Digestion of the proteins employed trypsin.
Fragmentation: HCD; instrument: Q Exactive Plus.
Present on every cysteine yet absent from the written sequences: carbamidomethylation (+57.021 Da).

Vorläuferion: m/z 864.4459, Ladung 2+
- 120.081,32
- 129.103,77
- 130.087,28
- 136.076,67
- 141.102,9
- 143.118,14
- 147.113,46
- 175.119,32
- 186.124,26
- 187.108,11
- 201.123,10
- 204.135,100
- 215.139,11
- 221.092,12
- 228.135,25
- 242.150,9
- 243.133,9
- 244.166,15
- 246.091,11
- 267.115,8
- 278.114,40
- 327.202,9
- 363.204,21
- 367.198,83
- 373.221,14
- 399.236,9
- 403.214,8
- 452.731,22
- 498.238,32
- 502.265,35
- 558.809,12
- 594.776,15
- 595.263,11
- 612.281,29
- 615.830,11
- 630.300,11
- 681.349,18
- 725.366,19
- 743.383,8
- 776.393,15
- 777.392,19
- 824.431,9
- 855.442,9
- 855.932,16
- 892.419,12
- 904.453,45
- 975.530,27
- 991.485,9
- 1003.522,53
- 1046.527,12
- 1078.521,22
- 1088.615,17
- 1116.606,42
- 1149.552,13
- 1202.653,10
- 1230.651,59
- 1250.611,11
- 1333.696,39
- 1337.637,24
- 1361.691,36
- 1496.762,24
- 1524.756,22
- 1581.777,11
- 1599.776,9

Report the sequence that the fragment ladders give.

Taking the precursor at m/z 864.4459 with its charge of 2+, we get a neutral mass of 1726.877 Da.

y series (read from the C-terminus; start 19.018, water plus a proton):
y1 147.113: +128.095 = K
y2 204.135: +57.022 = G
y3 367.198: +163.063 = Y
y4 498.238: +131.040 = M
y5 612.281: +114.043 = N
y6 725.366: +113.085 = L/I
y7 824.431: +99.065 = V
Going from the last y ion to the whole peptide (MH+): 903.45 = a gap, left open

b series, N-terminal residue first, counted from a proton (1.007):
b2 243.133: +242.126 = a gap that could be E + L/I, or K + N
b3 399.236: +156.103 = R
b? 776.393: +377.157 = a gap, left open
b? 904.453: +128.060 = Q
b? 1003.522: +99.069 = V
b? 1116.606: +113.084 = L/I
b? 1230.651: +114.045 = N
b? 1361.691: +131.040 = M
b? 1524.756: +163.065 = Y
b? 1581.777: +57.021 = G
(MH+ - H2O) less the final b ion: 128.10 = K

Combined: <gap 242.126>R<gap 377.157>QVLNMYGK. These steps give only the mass of each gap. Each L may be isoleucine.

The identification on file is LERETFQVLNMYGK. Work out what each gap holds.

Gap 242.126 -> LE (242.127)
Gap 377.157 -> ETF (377.159)
Peptide mass: 1726.871 Da (calculated).

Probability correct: 0.99
Peak identities: 147.113 [y1+] | 204.135 [y2+] | 367.198 [y3+] | 498.238 [y4+] | 612.281 [y5+] | 725.366 [y6+] | 824.431 [y7+] | 743.383 [y12++] | 243.133 [b2+] | 399.236 [b3+] | 776.393 [b6+] | 904.453 [b7+] | 452.731 [b7++] | 1003.522 [b8+] | 502.265 [b8++] | 1116.606 [b9+] | 558.809 [b9++] | 1230.651 [b10+] | 615.830 [b10++] | 1361.691 [b11+] | 681.349 [b11++] | 1524.756 [b12+] | 1581.777 [b13+] | 129.103 [y1-H2O+] | 130.087 [y1-NH3+] | 186.124 [y2-H2O+] | 187.108 [y2-NH3+] | 215.139 [a2+] | 975.530 [a8+] | 1088.615 [a9+] | 1202.653 [a10+] | 1333.696 [a11+] | 1496.762 [a12+] | 855.442 [parent-H2O++] | 855.932 [parent-NH3++] | 221.092 [internal-YG] | 228.135 [internal-QV] | 246.091 [internal-NM] | 327.202 [internal-VLN] | 120.081 [immonium F] | 136.076 [immonium Y]